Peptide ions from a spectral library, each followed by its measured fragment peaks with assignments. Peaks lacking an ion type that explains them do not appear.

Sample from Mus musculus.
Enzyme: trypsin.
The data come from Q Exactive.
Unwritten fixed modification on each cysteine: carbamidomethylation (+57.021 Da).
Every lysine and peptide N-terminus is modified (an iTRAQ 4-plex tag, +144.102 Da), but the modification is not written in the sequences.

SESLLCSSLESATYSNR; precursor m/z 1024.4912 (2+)
| 136.08 | 9 | imm. Y
| 145.11 | 25 | tag ion
| 158.09 | 9 | y1-NH3
| 175.12 | 45 | y1
| 204.15 | 7 | a1
| 232.14 | 28 | b1
| 243.13 | 6 | int LE
| 272.14 | 11 | y2-NH3
| 289.16 | 7 | y2
| 333.19 | 9 | a2
| 359.17 | 8 | y3-NH3
| 361.18 | 29 | b2
| 376.19 | 10 | y3
| 420.22 | 18 | a3
| 430.20 | 66 | b3-H2O
| 448.21 | 100 | b3
| 533.30 | 34 | a4
| 539.26 | 12 | y4
| 543.29 | 44 | b4-H2O
| 561.30 | 53 | b4
| 640.30 | 10 | y5
| 674.39 | 21 | b5
| 711.34 | 7 | y6
| 798.37 | 28 | y7
| 834.42 | 6 | b6
| 909.41 | 6 | y8-H2O
| 927.41 | 12 | y8
| 990.47 | 8 | b8-H2O
| 1040.50 | 11 | y9
| 1127.53 | 20 | y10
| 1214.57 | 25 | y11
| 1357.58 | 6 | y12-NH3
| 1374.59 | 24 | y12
| 1487.68 | 17 | y13
Match probability: 0.99